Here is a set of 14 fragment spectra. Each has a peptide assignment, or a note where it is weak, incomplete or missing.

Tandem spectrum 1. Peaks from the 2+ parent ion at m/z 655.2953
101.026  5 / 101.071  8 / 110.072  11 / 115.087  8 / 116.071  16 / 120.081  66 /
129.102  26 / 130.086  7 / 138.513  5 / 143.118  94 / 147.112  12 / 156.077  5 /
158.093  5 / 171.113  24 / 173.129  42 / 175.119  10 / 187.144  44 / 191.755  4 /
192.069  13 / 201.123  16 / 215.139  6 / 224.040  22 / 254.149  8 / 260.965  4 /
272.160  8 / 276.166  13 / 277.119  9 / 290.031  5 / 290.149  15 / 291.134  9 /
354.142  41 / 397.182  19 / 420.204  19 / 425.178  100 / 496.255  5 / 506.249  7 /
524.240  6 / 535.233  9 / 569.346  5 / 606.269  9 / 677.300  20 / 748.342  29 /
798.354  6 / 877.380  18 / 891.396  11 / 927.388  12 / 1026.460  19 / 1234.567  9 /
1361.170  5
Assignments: no ion series assigned
Rank 1: no reliable match

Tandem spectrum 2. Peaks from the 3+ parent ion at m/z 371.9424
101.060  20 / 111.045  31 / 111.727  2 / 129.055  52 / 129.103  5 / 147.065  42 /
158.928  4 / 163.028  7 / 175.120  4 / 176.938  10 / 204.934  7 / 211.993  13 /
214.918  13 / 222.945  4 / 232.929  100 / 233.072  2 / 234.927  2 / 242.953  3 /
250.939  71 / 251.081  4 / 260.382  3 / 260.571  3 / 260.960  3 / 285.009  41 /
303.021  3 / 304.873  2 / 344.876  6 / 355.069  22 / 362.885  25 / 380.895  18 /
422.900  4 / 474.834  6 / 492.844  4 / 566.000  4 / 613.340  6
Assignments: no ion series assigned
Rank 1: none found

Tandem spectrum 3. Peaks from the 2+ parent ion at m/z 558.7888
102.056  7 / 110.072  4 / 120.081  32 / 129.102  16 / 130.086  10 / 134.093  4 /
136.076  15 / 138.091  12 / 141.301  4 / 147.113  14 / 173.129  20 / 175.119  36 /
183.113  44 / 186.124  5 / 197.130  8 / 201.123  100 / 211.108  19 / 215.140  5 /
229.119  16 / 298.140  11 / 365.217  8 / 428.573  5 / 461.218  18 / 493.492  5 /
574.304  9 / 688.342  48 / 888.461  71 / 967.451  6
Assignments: no ion series assigned
Rank 1: unknown

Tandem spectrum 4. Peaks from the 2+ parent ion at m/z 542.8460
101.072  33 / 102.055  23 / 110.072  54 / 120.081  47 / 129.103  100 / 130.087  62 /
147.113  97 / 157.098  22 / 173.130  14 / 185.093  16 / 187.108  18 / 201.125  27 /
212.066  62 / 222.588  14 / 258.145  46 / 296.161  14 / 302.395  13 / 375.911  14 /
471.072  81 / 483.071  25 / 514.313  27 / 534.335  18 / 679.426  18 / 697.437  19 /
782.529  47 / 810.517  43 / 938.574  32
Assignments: 147.113 is y1, 697.437 is b7, 810.517 is b8, 938.574 is b9, 129.103 is y1-H2O, 130.087 is y1-NH3, 258.145 is y2-NH3, 679.426 is b7-H2O, 782.529 is a8, 534.335 is parent-NH3^2+, 101.072 is immonium Q
Rank 1: RLIGGLSLQK - fairly confident
Elemental formula: C48H89N15O13; Precursor error: +0.9 ppm; Bond coverage: 3 of 9

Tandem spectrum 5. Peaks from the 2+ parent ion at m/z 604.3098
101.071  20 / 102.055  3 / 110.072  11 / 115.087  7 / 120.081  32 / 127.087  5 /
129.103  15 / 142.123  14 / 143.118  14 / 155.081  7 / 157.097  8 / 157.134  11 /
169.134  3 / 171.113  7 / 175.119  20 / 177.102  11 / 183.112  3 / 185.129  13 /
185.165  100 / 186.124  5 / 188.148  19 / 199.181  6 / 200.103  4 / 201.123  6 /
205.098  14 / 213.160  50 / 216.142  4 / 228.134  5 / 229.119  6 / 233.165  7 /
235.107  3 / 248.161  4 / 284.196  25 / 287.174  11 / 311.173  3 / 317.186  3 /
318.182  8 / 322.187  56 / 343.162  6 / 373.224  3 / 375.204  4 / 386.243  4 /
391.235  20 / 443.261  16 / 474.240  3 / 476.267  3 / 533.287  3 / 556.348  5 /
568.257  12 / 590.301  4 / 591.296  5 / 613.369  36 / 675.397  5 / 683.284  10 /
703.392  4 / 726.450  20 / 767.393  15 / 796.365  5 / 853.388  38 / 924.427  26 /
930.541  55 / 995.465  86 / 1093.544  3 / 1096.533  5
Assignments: 175.119 is y1, 322.187 is y2, 568.257 is y4, 683.284 is y5, 796.365 is y6, 853.388 is y7, 924.427 is y8, 995.465 is y9, 213.160 is b2, 284.196 is b3, 185.165 is a2, 143.118 is int GL-CO, 157.134 is int IA-CO, 171.113 is int GL, 185.129 is int IA, 200.103 is int AAG, 201.123 is int LD-CO, 229.119 is int LD, 120.081 is immonium F
Rank 1: VIAAGLDMDFR - confident
Elemental formula: C53H86N14O16S; Precursor error: -1.4 ppm; Bond coverage: 8 of 10

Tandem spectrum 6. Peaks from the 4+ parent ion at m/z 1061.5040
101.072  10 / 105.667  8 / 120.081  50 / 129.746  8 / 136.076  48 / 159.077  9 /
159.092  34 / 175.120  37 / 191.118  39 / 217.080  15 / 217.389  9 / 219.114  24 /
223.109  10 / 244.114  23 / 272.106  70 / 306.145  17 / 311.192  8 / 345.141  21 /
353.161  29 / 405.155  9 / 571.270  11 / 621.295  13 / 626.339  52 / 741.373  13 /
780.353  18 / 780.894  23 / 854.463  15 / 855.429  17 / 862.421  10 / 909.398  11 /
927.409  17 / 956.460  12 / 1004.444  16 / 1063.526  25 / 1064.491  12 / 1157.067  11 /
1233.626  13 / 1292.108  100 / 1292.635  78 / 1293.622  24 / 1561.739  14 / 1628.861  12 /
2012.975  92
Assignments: 175.120 is y1, 626.339 is y5, 741.373 is y6, 854.463 is y7, 1233.626 is y10, 780.894 is y13^2+, 956.460 is y16^2+, 2012.975 is y17, 1063.526 is y18^2+, 1292.108 is y21^2+, 219.114 is b2, 306.145 is b3, 927.409 is b8, 780.353 is b7-H2O, 909.398 is b8-H2O, 191.118 is a2, 217.080 is int TD, 244.114 is int PC[+71.0371]-CO, 272.106 is int PC[+71.0371], 345.141 is int TDQ, 571.270 is int LPC[+71.0371]W, 101.072 is immonium Q, 120.081 is immonium F, 136.076 is immonium Y, 159.092 is immonium W
Rank 1: AFSYETVEYITDQLPC[+71.0371]WLTYTSPETHEIIDSNLHR - fairly confident

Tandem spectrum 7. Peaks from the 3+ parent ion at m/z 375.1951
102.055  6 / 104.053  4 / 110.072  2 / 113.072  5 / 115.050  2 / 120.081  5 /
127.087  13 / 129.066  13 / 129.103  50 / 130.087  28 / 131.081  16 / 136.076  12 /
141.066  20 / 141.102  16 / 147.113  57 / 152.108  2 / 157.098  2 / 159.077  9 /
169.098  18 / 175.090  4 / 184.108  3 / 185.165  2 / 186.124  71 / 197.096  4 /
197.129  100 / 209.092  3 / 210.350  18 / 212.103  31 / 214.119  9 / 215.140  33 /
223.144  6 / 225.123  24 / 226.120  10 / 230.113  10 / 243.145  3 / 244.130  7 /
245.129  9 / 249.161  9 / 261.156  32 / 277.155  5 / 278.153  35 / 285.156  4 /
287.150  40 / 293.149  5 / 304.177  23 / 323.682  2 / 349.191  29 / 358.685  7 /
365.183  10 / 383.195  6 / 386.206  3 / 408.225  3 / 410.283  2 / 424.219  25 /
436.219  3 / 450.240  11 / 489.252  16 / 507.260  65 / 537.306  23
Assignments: 147.113 is y1, 261.156 is y2, 131.081 is y2^2+, 408.225 is y3, 243.145 is b2, 129.103 is y1-H2O, 130.087 is y1-NH3, 244.130 is y2-NH3, 226.120 is b2-NH3, 113.072 is b2-H2O^2+, 104.053 is immonium M, 120.081 is immonium F
Rank 1: NKMRDAFNK - tentative

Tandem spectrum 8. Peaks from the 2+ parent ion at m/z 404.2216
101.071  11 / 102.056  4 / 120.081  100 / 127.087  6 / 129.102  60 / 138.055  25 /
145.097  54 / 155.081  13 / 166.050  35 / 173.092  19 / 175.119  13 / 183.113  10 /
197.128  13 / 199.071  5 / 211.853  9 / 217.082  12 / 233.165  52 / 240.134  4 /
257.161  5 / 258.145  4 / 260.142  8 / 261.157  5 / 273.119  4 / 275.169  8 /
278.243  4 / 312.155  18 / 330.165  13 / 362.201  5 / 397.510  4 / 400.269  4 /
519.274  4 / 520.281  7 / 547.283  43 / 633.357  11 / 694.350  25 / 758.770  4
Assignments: 275.169 is y2, 362.201 is y3, 547.283 is y5, 694.350 is y6, 261.157 is b2, 129.102 is y1-H2O, 257.161 is y2-H2O, 258.145 is y2-NH3, 233.165 is a2, 273.119 is int ANS, 101.071 is immonium Q, 120.081 is immonium F
Rank 1: LFANSQK - tentative

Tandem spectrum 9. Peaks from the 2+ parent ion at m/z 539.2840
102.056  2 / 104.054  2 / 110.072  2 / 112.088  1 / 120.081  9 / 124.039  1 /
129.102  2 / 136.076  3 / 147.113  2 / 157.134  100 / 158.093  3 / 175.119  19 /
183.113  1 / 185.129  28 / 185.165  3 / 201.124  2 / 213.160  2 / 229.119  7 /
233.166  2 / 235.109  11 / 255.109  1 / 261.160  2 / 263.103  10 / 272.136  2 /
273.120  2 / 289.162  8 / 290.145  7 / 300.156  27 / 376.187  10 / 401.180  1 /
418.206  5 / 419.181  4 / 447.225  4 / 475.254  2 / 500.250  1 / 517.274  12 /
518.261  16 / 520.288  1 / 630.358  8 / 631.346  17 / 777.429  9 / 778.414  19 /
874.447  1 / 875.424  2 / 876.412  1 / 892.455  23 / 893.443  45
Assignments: no ion series assigned
Rank 1: no peptide assigned

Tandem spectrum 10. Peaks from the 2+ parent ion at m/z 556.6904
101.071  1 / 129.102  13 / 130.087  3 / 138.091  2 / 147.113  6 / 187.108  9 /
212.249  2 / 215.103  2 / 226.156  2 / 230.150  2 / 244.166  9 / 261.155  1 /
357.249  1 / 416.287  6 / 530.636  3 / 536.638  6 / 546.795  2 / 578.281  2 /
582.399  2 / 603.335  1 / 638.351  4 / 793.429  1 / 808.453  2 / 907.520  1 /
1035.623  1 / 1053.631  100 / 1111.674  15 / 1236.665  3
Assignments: no ion series assigned
Rank 1: no confident match

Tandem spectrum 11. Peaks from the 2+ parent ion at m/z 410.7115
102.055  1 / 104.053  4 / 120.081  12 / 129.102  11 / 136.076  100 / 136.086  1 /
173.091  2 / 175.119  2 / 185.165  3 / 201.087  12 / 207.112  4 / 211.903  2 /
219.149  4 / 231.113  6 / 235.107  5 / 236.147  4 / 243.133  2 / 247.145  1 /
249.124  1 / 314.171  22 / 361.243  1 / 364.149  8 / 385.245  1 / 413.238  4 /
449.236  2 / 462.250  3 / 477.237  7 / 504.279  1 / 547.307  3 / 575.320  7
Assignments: no ion series assigned
Rank 1: not identified

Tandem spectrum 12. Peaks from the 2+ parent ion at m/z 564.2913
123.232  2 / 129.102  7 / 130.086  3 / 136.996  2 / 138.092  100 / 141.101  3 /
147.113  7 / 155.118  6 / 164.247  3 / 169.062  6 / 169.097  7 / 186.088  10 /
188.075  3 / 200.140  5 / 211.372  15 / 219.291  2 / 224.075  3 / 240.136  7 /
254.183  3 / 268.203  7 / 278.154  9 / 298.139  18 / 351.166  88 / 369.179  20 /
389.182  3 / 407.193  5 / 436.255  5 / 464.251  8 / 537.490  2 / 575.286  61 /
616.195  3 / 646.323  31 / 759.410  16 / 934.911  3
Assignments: 147.113 is y1, 351.166 is y3, 464.251 is y4, 129.102 is y1-H2O, 130.086 is y1-NH3, 646.323 is b6-H2O, 759.410 is b7-H2O
Rank 1: KVGEYSLGM[+15.9949]K - doubtful

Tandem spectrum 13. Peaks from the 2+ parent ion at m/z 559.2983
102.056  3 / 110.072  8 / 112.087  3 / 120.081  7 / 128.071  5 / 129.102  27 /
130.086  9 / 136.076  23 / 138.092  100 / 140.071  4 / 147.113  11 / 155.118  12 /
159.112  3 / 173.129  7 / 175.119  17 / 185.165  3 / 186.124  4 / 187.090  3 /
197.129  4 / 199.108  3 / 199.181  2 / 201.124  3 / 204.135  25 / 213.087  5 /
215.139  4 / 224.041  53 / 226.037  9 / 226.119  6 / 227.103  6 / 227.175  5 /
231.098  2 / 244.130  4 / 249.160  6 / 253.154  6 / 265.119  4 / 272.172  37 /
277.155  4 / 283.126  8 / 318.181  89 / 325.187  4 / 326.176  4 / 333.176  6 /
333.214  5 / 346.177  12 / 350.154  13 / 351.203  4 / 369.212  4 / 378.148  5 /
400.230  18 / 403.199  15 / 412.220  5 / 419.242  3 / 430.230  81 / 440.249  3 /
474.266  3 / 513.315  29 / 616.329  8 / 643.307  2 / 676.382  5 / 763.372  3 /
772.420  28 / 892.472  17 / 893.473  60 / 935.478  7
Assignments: no ion series assigned
Rank 1: no peptide assigned

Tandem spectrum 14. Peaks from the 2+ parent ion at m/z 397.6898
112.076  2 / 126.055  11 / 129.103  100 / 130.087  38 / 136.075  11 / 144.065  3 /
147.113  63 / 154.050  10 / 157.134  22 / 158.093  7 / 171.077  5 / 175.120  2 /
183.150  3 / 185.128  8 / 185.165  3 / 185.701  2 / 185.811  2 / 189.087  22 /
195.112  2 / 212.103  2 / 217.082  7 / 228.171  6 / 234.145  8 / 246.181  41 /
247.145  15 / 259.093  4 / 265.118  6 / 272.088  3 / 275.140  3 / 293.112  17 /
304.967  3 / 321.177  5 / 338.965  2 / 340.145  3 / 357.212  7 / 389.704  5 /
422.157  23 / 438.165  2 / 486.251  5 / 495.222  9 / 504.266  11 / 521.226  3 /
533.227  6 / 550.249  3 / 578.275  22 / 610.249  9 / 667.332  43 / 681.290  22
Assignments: 147.113 is y1, 234.145 is y2, 321.177 is y3, 495.222 is y4, 610.249 is y5, 681.290 is y6, 185.128 is b2, 129.103 is y1-H2O, 130.087 is y1-NH3, 157.134 is a2
Rank 1: LADC[+71.0371]SSK - fairly confident

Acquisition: Sample from Bacillus subtilis subsp. subtilis str. 168. The peptides result from digestion with trypsin. Spectra were acquired on Q Exactive.